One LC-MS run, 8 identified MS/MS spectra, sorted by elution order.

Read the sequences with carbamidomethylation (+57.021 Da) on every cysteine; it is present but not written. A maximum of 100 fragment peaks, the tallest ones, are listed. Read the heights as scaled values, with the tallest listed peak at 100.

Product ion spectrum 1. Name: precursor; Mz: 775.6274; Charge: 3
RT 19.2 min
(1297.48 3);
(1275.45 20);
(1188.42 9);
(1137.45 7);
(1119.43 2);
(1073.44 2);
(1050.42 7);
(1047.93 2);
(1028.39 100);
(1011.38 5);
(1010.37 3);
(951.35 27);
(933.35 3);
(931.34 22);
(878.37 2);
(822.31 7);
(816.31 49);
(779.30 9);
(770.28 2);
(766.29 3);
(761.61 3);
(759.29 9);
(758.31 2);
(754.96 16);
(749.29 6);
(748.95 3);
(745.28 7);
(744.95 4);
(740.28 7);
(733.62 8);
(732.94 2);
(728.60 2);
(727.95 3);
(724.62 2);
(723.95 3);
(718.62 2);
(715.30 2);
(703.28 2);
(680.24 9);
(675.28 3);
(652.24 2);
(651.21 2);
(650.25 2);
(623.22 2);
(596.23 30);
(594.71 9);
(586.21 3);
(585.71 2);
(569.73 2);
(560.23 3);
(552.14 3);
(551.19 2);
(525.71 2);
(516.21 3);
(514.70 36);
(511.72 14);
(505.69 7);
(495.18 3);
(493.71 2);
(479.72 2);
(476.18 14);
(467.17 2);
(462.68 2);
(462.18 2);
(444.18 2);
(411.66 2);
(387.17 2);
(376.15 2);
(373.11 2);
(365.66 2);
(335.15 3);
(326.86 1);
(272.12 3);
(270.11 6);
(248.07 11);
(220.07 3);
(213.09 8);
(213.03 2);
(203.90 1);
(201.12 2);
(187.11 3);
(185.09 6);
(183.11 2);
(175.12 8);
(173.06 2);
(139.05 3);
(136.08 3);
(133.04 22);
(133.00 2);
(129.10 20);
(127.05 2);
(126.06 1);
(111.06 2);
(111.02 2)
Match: GDVKCDM[Oxidation]EVSCPDGYTCCR
P(correct): 99%
Molecular formula: C89H141N27O36S5
Error: -1.4 ppm
Explained intensity: 70%
Backbone bonds with an ion: 15 of 18
Organism: Homo sapiens
Fragment annotation: 1028.39 (y8), 816.31 (y6), 514.70 (y8++), 596.23 (y4), 951.35 (b8), 133.04 (immonium C(cam)), 931.34 (y7), 1275.45 (y10), 476.18 (b8++), 248.07 (internal SC), 1188.42 (y9), 759.29 (y5), 594.71 (y9++), 213.09 (internal PD), 175.12 (y1), 1137.45 (b10), 822.31 (b7), 1050.42 (b9), 505.69 (y8-H2O++), 270.11 (internal PDG), 185.09 (internal PD-CO), 552.14 (internal CDM[Oxidation]E), 495.18 (y3), 1010.37 (y8-H2O), 1297.48 (b11), 586.21 (y9-NH3++), 136.08 (immonium Y), 335.15 (y2), 675.28 (b6), 220.07 (internal SC-CO), 187.11 (internal VS), 272.12 (b3), 585.71 (y9-H2O++), 173.06 (b2), 467.17 (b8-H2O++), 373.11 (internal CPD), 411.66 (b7++), 376.15 (internal M[Oxidation]EV), 525.71 (b9++)

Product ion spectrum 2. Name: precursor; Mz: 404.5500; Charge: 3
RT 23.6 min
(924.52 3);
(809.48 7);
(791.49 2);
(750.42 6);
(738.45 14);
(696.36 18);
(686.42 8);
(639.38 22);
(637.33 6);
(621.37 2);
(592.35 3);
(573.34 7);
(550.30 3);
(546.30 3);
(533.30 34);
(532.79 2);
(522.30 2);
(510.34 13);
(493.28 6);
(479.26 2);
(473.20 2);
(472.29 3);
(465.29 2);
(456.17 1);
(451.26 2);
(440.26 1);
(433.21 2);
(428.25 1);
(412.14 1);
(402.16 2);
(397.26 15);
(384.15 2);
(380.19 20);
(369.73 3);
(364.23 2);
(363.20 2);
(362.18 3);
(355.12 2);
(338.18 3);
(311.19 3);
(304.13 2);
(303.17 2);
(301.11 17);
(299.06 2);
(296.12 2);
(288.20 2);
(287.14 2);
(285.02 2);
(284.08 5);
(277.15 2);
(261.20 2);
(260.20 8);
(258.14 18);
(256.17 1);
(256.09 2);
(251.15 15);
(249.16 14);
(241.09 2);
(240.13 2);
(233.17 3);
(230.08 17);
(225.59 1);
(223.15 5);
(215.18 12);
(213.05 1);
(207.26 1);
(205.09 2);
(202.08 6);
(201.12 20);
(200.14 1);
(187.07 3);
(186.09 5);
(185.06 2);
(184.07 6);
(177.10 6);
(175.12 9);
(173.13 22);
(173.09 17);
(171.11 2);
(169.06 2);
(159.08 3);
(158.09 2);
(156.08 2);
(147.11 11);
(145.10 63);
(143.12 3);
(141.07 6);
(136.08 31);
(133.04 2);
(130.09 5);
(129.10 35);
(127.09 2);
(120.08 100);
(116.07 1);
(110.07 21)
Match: TANDAVELHIK picked at isotope +1
P(correct): 90%
Molecular formula: C52H87N15O18
Explained intensity: 40%
Backbone bonds with an ion: 9 of 10
Organism: Homo sapiens
Fragment annotation: 145.10 (a2), 129.10 (y1-H2O), 639.38 (y5), 110.07 (immonium H), 380.19 (internal ELH), 301.11 (internal AND), 173.09 (b2), 397.26 (y3), 738.45 (y6), 510.34 (y4), 147.11 (y1), 260.20 (y2), 809.48 (y7), 493.28 (internal ELHI), 130.09 (y1-NH3), 546.30 (y10-H2O++), 369.73 (y6++), 362.18 (internal ELH-H2O), 311.19 (y5-H2O++), 924.52 (y8), 402.16 (b4), 621.37 (y5-H2O), 364.23 (internal LHI), 479.26 (internal VELH), 384.15 (b4-H2O), 473.20 (b5), 287.14 (b3), 456.17 (b5-NH3)

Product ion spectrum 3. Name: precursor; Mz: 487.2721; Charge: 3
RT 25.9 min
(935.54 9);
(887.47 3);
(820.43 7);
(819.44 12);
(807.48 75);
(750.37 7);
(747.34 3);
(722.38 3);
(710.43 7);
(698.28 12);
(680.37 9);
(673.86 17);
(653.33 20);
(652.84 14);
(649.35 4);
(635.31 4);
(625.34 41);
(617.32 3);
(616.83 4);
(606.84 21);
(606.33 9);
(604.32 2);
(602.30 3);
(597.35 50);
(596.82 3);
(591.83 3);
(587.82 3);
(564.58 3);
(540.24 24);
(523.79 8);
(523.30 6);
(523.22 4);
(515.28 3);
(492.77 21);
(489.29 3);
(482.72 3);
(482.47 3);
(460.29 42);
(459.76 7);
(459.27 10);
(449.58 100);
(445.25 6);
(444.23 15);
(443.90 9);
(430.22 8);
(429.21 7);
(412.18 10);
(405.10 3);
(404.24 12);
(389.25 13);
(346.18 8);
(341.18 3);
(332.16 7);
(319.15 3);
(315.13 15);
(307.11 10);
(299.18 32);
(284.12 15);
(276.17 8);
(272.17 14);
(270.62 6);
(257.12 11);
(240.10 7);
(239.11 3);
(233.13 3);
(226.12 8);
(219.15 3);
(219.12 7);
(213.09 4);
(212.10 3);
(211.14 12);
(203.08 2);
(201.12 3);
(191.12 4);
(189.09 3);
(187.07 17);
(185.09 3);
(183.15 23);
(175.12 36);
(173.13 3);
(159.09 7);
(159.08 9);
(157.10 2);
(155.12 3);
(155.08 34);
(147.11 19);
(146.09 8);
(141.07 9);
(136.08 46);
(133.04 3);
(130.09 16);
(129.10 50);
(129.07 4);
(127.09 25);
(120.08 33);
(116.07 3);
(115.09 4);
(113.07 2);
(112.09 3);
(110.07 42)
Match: LPGEQQPLHALTR
P(correct): 99%
Molecular formula: C64H106N20O19
Error: +0.1 ppm
Explained intensity: 52%
Backbone bonds with an ion: 11 of 12
Organism: Homo sapiens
Fragment annotation: 449.58 (y12+++), 807.48 (y7), 597.35 (y5), 110.07 (immonium H), 460.29 (y4), 625.34 (y11++), 175.12 (y1), 299.18 (y5++), 540.24 (internal PGEQQ), 183.15 (a2), 653.33 (b6), 673.86 (y12++), 284.12 (internal PGE), 315.13 (internal GEQ), 389.25 (y3), 211.14 (b2), 404.24 (y7++), 412.18 (internal PGEQ), 459.27 (y8-H2O++), 935.54 (y8), 523.79 (y9-NH3++), 276.17 (y2), 750.37 (b7), 459.76 (y8-NH3++), 710.43 (y6), 523.30 (y9-H2O++), 635.31 (b6-H2O), 616.83 (y11-NH3++), 112.09 (immonium R-NH3), 587.82 (y10-H2O++), 722.38 (a7), 596.82 (y10++)

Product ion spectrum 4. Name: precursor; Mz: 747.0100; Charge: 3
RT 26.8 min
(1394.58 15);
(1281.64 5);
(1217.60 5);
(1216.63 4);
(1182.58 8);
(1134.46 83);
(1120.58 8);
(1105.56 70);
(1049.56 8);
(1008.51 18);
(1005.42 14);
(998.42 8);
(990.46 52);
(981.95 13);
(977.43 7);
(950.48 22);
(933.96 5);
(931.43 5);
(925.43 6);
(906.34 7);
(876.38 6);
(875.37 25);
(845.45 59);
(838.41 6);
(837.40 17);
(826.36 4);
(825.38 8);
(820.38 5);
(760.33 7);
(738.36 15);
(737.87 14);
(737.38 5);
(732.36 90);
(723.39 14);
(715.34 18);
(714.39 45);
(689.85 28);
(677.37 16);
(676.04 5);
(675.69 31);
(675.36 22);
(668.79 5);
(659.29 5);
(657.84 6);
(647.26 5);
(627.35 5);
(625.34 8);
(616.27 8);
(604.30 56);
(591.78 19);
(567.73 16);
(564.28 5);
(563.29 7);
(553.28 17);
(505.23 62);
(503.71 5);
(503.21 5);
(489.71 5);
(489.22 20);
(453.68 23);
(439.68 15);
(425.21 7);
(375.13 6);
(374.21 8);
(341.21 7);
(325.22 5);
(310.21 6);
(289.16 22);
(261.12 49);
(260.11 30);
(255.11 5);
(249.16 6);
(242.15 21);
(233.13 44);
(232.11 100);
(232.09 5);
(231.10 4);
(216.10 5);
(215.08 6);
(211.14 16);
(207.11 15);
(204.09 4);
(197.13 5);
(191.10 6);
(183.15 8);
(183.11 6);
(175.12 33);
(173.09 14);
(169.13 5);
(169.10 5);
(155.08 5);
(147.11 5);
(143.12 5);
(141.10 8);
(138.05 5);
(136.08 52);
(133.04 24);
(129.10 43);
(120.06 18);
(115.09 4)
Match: CVDTNRCVEPYIQVSENR
P(correct): 99%
Molecular formula: C91H147N29O33S2
Error: -3.4 ppm
Explained intensity: 60%
Backbone bonds with an ion: 12 of 17
Organism: Homo sapiens
Fragment annotation: 232.11 (a2), 732.36 (y6), 1134.46 (b9), 1105.56 (y9), 505.23 (y4), 845.45 (y7), 604.30 (y5), 990.46 (y16++), 136.08 (immonium Y), 261.12 (internal PY), 233.13 (internal PY-CO), 175.12 (y1), 260.11 (b2), 133.04 (a1), 453.68 (b7++), 289.16 (y2), 242.15 (internal IQ), 1008.51 (y8), 715.34 (y6-NH3), 553.28 (y9++), 567.73 (b9++), 1394.58 (b11), 1005.42 (b8), 981.95 (y16-NH3++), 374.21 (internal PYI), 616.27 (b10++), 906.34 (b7), 341.21 (internal IQV), 977.43 (a8), 375.13 (b3), 503.71 (b8++ iso1), 216.10 (internal TN), 503.21 (b8++)

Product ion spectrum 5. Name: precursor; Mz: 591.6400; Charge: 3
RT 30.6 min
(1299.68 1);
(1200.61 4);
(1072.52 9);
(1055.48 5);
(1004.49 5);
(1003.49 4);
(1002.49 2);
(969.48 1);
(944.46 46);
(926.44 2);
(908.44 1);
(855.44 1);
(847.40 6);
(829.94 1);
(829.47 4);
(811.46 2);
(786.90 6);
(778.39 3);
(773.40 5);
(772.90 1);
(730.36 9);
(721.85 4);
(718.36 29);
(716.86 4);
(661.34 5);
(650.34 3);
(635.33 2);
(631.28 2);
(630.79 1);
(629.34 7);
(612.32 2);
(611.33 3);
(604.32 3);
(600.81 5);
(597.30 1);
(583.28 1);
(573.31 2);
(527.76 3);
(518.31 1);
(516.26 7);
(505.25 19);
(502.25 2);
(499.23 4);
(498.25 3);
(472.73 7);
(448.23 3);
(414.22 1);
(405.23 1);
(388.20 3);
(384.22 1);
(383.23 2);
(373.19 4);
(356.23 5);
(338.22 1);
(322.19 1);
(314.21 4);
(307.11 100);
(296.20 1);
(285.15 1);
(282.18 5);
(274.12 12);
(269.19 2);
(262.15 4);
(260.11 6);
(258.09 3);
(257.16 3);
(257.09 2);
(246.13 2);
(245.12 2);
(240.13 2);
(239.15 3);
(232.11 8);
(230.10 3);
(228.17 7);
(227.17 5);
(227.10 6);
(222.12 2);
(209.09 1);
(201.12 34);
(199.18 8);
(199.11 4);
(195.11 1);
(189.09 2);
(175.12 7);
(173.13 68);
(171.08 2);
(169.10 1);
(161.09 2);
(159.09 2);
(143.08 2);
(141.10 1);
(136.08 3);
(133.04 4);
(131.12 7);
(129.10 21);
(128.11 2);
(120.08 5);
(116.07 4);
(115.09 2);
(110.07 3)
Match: SLLCVKQPEGGVGWSR
P(correct): 99%
Molecular formula: C77H125N23O23S
Error: -3.2 ppm
Explained intensity: 61%
Backbone bonds with an ion: 14 of 15
Organism: Homo sapiens
Fragment annotation: 173.13 (a2), 944.46 (y9), 201.12 (b2), 718.36 (y7), 505.25 (y4), 274.12 (internal LC), 730.36 (y13++), 1072.52 (y10), 232.11 (internal CV-CO), 199.18 (internal LL-CO), 175.12 (y1), 228.17 (internal VK), 472.73 (y9++), 516.26 (internal CVKQ), 786.90 (y14++), 847.40 (y8), 227.10 (internal PE), 260.11 (internal CV), 227.17 (internal LL), 1055.48 (y10-NH3), 661.34 (y6), 600.81 (y11++), 356.23 (internal VKQ), 373.19 (internal LCV), 314.21 (b3), 721.85 (y13-NH3++), 133.04 (immonium C(cam)), 1200.61 (y11), 262.15 (y2), 199.11 (internal PE-CO), 527.76 (y10-H2O++), 388.20 (internal CVK), 650.34 (y12++), 448.23 (y3), 778.39 (y14-NH3++), 604.32 (y5), 257.16 (internal KQ), 926.44 (y9-H2O), 159.09 (immonium W), 811.46 (b7-H2O), 246.13 (internal LC-CO), 573.31 (b5), 245.12 (y2-NH3), 296.20 (b3-H2O), 1299.68 (y12), 209.09 (internal PE-H2O)

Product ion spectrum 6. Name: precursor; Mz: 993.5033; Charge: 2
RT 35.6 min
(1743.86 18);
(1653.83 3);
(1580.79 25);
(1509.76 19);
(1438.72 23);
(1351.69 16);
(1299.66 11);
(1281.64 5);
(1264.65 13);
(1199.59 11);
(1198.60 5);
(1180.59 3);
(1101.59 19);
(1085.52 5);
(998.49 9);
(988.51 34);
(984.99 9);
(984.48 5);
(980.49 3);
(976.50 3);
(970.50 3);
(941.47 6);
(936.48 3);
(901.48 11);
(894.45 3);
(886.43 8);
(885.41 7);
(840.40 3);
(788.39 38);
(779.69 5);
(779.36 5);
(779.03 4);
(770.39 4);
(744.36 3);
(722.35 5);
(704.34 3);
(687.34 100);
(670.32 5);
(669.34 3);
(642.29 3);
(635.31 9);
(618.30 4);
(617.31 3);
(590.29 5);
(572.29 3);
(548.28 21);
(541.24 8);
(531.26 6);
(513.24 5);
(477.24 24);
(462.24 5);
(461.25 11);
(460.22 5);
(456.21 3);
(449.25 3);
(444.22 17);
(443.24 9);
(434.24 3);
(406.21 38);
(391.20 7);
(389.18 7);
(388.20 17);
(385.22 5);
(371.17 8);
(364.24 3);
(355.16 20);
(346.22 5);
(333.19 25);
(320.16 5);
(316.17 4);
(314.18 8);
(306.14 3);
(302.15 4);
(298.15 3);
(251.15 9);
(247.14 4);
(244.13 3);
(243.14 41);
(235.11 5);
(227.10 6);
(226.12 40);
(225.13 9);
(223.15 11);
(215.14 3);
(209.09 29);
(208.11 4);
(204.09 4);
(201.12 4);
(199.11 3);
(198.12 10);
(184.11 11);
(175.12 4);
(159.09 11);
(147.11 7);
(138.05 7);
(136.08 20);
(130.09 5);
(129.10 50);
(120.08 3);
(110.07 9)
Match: NKYAASSYLSLTPEQWK
P(correct): 99%
Molecular formula: C91H136N22O28
Error: +1.3 ppm
Explained intensity: 81%
Backbone bonds with an ion: 16 of 16
Fragment annotation: 687.34 (y5), 129.10 (y1-H2O), 243.14 (b2), 226.12 (b2-NH3), 406.21 (b3), 788.39 (y6), 988.51 (y8), 209.09 (internal PE-H2O), 1580.79 (y14), 333.19 (y2), 477.24 (b4), 1438.72 (y12), 548.28 (b5), 136.08 (immonium Y), 355.16 (internal PEQ), 1101.59 (y9), 1509.76 (y13), 1743.86 (y15), 388.20 (b3-H2O), 444.22 (y3-NH3), 1351.69 (y11), 1264.65 (y10), 1299.66 (b12), 159.09 (immonium W), 461.25 (y3), 901.48 (y7), 635.31 (b6), 225.13 (b2-H2O), 443.24 (y3-H2O), 998.49 (b9), 984.99 (precursor-NH3++), 541.24 (internal PEQW), 147.11 (y1), 885.41 (b8), 389.18 (b3-NH3), 227.10 (internal PE), 531.26 (b5-NH3), 1085.52 (b10), 1281.64 (b12-H2O), 1198.60 (b11), 590.29 (y4), 670.32 (y5-NH3), 460.22 (b4-NH3), 130.09 (y1-NH3), 235.11 (internal YA), 316.17 (y2-NH3), 770.39 (y6-H2O), 201.12 (internal LS), 669.34 (y5-H2O), 970.50 (y8-H2O), 434.24 (internal KYAA), 617.31 (b6-H2O), 704.34 (b7-H2O), 936.48 (y16++), 306.14 (internal YAA), 572.29 (y4-H2O), 449.25 (a4), 456.21 (internal TPEQ), 199.11 (internal TP), 1180.59 (b11-H2O), 980.49 (b9-H2O), 215.14 (internal LT)

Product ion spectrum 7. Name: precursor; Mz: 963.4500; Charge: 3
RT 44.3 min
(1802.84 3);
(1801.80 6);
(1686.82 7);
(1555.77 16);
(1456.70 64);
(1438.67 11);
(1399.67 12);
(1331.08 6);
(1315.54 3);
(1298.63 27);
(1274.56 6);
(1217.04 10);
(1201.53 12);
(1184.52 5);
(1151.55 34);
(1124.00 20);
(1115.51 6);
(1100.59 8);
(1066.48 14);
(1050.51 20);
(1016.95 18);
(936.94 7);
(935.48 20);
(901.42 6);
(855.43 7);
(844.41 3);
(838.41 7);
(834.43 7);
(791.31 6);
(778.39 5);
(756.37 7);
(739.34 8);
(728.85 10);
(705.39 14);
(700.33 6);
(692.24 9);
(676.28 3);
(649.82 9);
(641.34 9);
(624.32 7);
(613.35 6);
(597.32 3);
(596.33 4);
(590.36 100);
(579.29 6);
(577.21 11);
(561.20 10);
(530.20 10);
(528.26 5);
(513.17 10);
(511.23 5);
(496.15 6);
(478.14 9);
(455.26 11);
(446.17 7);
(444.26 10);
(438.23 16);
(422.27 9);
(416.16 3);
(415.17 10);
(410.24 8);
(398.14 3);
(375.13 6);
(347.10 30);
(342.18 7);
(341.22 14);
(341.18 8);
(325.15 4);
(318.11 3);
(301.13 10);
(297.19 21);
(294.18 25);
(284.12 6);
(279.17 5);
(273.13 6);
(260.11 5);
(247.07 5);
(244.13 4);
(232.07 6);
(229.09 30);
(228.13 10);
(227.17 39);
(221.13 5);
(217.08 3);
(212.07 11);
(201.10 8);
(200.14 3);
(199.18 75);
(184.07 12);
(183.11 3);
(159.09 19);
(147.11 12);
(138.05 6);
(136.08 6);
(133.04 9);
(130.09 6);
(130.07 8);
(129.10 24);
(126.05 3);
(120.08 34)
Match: LLNNWDVCADMVGTFTDTEDPAKFK picked at isotope +1
P(correct): 90%
Molecular formula: C127H191N31O42S2
Explained intensity: 84%
Backbone bonds with an ion: 22 of 24
Organism: Homo sapiens
Fragment annotation: 590.36 (y5), 199.18 (a2), 1456.70 (y13), 227.17 (b2), 1151.55 (y10), 120.08 (immonium F), 347.10 (internal CAD), 229.09 (internal NN), 1298.63 (y11), 294.18 (y2), 129.10 (y1-H2O), 297.19 (internal PAK), 1050.51 (y9), 935.48 (y8), 1124.00 (y20++), 159.09 (immonium W), 1016.95 (y18++), 438.23 (b4-NH3), 1555.77 (y14), 341.22 (b3), 1066.48 (y19++), 705.39 (y6), 1201.53 (b10), 147.11 (y1), 1399.67 (y12), 1438.67 (y13-H2O), 455.26 (b4), 530.20 (internal NNWD), 1217.04 (y21++), 728.85 (y13++), 415.17 (internal NNW), 444.26 (internal PAKF), 301.13 (internal NW), 228.13 (internal LN), 422.27 (y3), 133.04 (immonium C(cam)), 641.34 (b5), 649.82 (y11++), 478.14 (internal CADM), 201.10 (internal NN-CO), 739.34 (b6-NH3), 446.17 (internal DVCA), 838.41 (b7-NH3), 1686.82 (y15), 342.18 (internal LNN), 834.43 (y7), 624.32 (b5-NH3), 936.94 (y17++), 756.37 (b6), 855.43 (b7), 375.13 (internal DVC), 700.33 (y12++), 613.35 (a5), 901.42 (y16++), 284.12 (internal DPA), 232.07 (internal CA), 1331.08 (y23++), 273.13 (internal NW-CO), 130.09 (y1-NH3), 1184.52 (b10-NH3), 260.11 (internal VC), 247.07 (internal DM), 778.39 (y14++), 528.26 (internal LNNW), 200.14 (internal AK), 1315.54 (b11-NH3), 416.16 (internal NWD), 318.11 (internal ADM), 217.08 (internal TD)

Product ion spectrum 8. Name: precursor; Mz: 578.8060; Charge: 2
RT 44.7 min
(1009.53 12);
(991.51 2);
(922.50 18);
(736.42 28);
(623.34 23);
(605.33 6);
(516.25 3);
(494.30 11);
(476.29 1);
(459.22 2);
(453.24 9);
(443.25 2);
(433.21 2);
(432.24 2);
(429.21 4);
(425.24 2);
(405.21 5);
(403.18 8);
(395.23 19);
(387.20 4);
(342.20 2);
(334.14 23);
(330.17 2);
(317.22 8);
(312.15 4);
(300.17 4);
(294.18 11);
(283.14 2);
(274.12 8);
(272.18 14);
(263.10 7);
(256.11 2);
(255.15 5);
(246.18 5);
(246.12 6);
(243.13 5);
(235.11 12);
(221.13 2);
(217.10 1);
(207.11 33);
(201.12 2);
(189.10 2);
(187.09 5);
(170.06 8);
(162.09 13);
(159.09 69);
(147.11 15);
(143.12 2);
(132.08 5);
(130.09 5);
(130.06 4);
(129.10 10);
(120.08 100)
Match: FSWIEVTFK
P(correct): 99%
Molecular formula: C58H81N11O14
Error: +0.9 ppm
Explained intensity: 81%
Backbone bonds with an ion: 8 of 8
Organism: Homo sapiens
Fragment annotation: 120.08 (immonium F), 159.09 (immonium W), 207.11 (a2), 736.42 (y6), 623.34 (y5), 395.23 (y3), 922.50 (y7), 147.11 (y1), 272.18 (internal WI-CO), 235.11 (b2), 1009.53 (y8), 494.30 (y4), 294.18 (y2), 129.10 (y1-H2O), 453.24 (y7-NH3++), 274.12 (internal SW), 403.18 (b3-H2O), 246.12 (internal SW-CO), 605.33 (y5-H2O), 130.09 (y1-NH3), 243.13 (internal IE), 429.21 (internal WIE), 312.15 (internal EVT-H2O), 387.20 (internal SWI), 300.17 (internal WI), 330.17 (internal EVT), 201.12 (internal VT), 443.25 (internal IEVT), 342.20 (internal IEV), 256.11 (internal SW-H2O), 991.51 (y8-H2O), 476.29 (y4-H2O), 217.10 (b2-H2O)

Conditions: The material is from Homo sapiens. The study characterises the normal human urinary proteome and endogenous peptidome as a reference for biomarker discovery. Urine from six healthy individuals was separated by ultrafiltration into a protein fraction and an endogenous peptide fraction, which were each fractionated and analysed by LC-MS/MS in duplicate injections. Conditions of this sample: material: urine; clinical group: healthy; extract: protein fraction (ultrafiltration retentate, digested); fraction: fraction 6; method: LC-MS/MS, Q Exactive. Fragmentation = HCD.